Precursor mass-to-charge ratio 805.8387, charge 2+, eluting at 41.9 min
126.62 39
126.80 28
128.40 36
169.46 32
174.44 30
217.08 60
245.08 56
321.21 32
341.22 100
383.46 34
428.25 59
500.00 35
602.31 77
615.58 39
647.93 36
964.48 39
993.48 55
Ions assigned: 217.08 (a2), 245.08 (b2), 341.22 (y3), 428.25 (y4), 602.31 (y6), 993.48 (y9)
Best hit: DEDEEEYVSSSPPK (0.90)
PTMs: none
Formula: C67H99N15O31
Monoisotopic mass: 1609.6631 Da
Mass error: -0.2 ppm
Backbone bonds with an ion: 5 of 13
Protein: Death-associated protein (DAP, A0A671VVP4)
Taxon: Sparus aurata
Neutral mass: 1609.663 Da
Order not shown by the fragments: D1-E2, D3-E5, E6-V8, P12-K14

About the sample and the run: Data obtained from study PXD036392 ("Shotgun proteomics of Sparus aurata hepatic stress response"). Sample from Sparus aurata. Digestion enzyme: trypsin. Instrument = Q Exactive.